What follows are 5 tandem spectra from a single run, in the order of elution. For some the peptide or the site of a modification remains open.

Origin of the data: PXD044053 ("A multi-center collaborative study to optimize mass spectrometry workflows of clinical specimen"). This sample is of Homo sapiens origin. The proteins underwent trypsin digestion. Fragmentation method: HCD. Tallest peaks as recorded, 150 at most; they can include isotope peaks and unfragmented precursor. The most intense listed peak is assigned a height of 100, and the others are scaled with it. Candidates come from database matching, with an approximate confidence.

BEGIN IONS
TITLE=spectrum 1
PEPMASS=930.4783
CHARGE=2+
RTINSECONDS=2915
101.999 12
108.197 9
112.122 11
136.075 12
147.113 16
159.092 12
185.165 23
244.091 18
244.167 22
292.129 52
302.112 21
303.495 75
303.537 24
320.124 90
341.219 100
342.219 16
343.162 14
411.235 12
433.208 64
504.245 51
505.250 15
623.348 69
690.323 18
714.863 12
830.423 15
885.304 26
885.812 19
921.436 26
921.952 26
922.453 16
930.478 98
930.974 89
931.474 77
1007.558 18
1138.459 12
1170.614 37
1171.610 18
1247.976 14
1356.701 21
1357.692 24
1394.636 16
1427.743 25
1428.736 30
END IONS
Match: (+42.01)-NYLAWYQQKPGQPPK (confidence 0.90)
Formula: C88H126N22O23
Observed mass: 1858.942 Da
Peak identities:
- immonium Y, 136.08
- y1, 147.11
- immonium W, 159.09
- y2, 244.17
- a2, 292.13
- b2-H2O, 302.11
- b2, 320.12
- y3, 341.22
- y3+i, 342.22
- int(QKPG), 411.24
- b3, 433.21
- b4, 504.25
- b4+i, 505.25
- y6, 623.35
- b5, 690.32
- precursor-NH3²⁺, 921.95
- precursor-NH3²⁺+i, 922.45
- precursor²⁺, 930.48
- precursor²⁺+i, 930.97
- precursor²⁺+2i, 931.47
- y9, 1007.56
- y10, 1170.61
- y10+i, 1171.61
- y11, 1356.70
- y12, 1427.74
- y12+i, 1428.74

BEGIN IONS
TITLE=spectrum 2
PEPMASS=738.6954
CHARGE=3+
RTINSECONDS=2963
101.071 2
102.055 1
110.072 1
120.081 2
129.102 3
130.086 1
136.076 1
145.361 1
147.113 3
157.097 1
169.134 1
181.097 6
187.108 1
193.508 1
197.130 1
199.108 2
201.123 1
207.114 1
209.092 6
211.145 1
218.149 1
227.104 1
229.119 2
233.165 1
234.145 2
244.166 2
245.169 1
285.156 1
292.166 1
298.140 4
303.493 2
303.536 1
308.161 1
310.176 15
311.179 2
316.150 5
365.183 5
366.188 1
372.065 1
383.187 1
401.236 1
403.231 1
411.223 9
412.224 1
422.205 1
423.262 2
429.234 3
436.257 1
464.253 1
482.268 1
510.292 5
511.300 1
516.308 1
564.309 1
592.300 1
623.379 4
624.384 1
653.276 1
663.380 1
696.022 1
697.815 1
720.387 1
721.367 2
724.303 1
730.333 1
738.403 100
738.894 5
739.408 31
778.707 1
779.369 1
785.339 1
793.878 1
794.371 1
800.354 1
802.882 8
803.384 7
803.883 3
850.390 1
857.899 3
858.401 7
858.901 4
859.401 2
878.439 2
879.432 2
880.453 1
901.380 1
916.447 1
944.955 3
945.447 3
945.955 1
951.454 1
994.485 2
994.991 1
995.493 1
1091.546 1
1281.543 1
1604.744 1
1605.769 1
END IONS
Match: (+42.01)-SPVGVQPILNEHTFC(+57.02)AGMSK (confidence 0.85) or another sequence or form (confidence 0.15)
Formula: C96H152N26O30S2
Observed mass: 2213.064 Da
Peak identities:
- immonium Q, 101.07
- a1, 102.06
- immonium H, 110.07
- immonium F, 120.08
- y1-H2O, 129.10
- y1-NH3, 130.09
- y1, 147.11
- a2, 199.11
- b2-H2O, 209.09
- b2, 227.10
- y2, 234.15
- int(GVQ), 285.16
- b3-H2O, 308.16
- y3, 365.18
- y3+i, 366.19
- b4, 383.19
- y4, 422.21
- b5-H2O, 464.25
- b5, 482.27
- b6-H2O, 592.30
- y6, 653.28
- y12²⁺, 697.82
- y14-H2O²⁺, 793.88
- y14-NH3²⁺, 794.37
- y7, 800.35
- y14²⁺, 802.88
- y14²⁺+i, 803.38
- y14²⁺+2i, 803.88
- y15-H2O²⁺, 857.90
- y15-NH3²⁺, 858.40
- y15-NH3²⁺+i, 858.90
- y15-NH3²⁺+2i, 859.40
- y8, 901.38
- y16²⁺, 916.45
- y17²⁺, 944.96
- y18²⁺, 994.49
- y18²⁺+i, 994.99
- y18²⁺+2i, 995.49
- y11, 1281.54
- y14, 1604.74

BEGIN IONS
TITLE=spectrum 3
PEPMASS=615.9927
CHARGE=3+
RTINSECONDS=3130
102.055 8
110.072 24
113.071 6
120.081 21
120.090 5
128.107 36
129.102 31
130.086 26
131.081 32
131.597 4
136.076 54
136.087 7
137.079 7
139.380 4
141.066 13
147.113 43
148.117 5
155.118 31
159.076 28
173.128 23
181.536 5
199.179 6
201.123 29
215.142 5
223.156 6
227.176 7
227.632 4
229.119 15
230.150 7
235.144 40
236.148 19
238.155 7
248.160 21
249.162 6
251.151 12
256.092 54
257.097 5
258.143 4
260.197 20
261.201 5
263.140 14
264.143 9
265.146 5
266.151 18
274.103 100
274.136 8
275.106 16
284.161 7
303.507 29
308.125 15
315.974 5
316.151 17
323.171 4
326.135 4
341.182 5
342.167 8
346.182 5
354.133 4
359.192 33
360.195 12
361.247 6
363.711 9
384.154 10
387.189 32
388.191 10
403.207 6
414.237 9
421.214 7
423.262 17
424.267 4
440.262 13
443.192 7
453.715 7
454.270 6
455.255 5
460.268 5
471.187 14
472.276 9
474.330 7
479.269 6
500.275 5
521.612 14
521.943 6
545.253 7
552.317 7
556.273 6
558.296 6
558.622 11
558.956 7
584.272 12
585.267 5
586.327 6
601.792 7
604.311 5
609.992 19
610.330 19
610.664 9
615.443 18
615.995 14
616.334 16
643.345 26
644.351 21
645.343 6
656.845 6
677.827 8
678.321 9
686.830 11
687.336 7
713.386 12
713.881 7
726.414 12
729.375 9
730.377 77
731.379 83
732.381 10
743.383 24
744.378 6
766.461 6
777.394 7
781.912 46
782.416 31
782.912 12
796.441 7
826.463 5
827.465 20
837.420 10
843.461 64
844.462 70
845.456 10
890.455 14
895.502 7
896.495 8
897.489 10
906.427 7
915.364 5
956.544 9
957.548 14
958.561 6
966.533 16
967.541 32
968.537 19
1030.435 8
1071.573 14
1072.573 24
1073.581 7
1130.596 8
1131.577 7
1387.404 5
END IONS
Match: (+42.01)-LQHLENELTHDIITK (confidence 0.65) or another sequence or form (confidence 0.35)
Observed mass: 1844.956 Da
Peak identities:
- immonium E, 102.06
- immonium H, 110.07
- a1, 128.11
- y1-H2O, 129.10
- y1-NH3, 130.09
- y1, 147.11
- y1+i, 148.12
- y2-H2O, 230.15
- y2, 248.16
- y2+i, 249.16
- b2-H2O, 266.15
- b2, 284.16
- b5-H2O²⁺, 323.17
- y3, 361.25
- y6²⁺, 363.71
- b3-H2O, 403.21
- y7²⁺, 414.24
- b3, 421.21
- b7²⁺, 453.72
- y4, 474.33
- y13³⁺, 521.61
- y13³⁺+i, 521.94
- precursor-H2O³⁺, 609.99
- precursor-H2O³⁺+i, 610.33
- precursor-H2O³⁺+2i, 610.66
- precursor³⁺, 616.00
- precursor³⁺+i, 616.33
- b5-H2O, 645.34
- y11²⁺, 656.85
- b11-H2O²⁺, 677.83
- b11-NH3²⁺, 678.32
- b11²⁺, 686.83
- b11²⁺+i, 687.34
- y12²⁺, 713.39
- y12²⁺+i, 713.88
- y6, 726.41
- b12²⁺, 743.38
- b6, 777.39
- y13²⁺, 781.91
- y13²⁺+i, 782.42
- y13²⁺+2i, 782.91
- y7, 827.47
- y14-NH3²⁺, 837.42
- b7, 906.43

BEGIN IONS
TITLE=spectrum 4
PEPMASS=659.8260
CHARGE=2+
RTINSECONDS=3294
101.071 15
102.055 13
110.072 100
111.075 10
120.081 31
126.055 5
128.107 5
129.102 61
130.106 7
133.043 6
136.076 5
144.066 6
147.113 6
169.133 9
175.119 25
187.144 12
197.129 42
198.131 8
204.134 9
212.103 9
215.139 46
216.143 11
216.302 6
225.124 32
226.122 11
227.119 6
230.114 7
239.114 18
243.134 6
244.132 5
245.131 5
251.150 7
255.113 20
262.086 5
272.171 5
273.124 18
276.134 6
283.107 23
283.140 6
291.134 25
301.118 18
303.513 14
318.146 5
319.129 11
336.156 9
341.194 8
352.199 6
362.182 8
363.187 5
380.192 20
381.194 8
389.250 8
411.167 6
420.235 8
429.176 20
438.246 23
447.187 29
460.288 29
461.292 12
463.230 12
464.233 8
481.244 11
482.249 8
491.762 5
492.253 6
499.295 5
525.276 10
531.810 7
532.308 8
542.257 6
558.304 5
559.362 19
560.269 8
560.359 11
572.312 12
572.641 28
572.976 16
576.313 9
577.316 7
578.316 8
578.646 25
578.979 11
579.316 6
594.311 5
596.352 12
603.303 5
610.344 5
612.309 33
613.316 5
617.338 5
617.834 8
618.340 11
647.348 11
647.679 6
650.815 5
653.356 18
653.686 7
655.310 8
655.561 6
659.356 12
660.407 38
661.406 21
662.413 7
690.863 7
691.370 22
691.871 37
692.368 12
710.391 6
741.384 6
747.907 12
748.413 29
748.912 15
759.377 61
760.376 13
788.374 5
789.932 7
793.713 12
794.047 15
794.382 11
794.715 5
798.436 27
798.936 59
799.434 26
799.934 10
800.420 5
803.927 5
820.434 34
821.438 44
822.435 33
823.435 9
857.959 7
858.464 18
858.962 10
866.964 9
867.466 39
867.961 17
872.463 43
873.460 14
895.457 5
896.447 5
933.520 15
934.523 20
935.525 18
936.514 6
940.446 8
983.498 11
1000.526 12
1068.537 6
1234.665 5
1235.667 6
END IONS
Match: (+42.01)-EFQLFSSPHGK (confidence 0.30) or another sequence or form (confidence 0.70)
Observed mass: 1317.637 Da
Peak identities:
- immonium Q, 101.07
- immonium E, 102.06
- immonium H, 110.07
- immonium H+i, 111.08
- immonium F, 120.08
- y1-H2O, 129.10
- y1-H2O+i, 130.11
- a1, 144.07
- y1, 147.11
- y2, 204.13
- a2, 291.13
- b2-H2O, 301.12
- b2, 319.13
- y3, 341.19
- y7²⁺, 380.19
- y4-H2O, 420.24
- b3-H2O, 429.18
- y4, 438.25
- b3, 447.19
- y9-H2O²⁺, 491.76
- y9-NH3²⁺, 492.25
- y5, 525.28
- b4-H2O, 542.26
- b4, 560.27
- y6, 612.31
- y6+i, 613.32
- precursor-H2O²⁺, 650.82
- y7, 759.38
- y7+i, 760.38
- y8, 872.46
- y8+i, 873.46
- y9-NH3, 983.50
- y9, 1000.53

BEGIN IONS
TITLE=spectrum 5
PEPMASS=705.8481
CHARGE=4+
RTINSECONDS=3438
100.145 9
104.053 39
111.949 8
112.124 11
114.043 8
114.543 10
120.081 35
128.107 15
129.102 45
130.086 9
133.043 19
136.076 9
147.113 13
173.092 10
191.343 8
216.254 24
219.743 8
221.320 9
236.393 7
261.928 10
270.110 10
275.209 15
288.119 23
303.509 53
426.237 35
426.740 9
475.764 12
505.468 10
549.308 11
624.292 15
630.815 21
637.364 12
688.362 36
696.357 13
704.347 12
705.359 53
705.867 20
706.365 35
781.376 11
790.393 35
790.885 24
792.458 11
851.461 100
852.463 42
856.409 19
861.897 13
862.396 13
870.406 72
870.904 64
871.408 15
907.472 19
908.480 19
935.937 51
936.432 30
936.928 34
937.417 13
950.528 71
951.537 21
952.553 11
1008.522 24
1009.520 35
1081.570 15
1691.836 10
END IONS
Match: none found
Observed mass: 2819.363 Da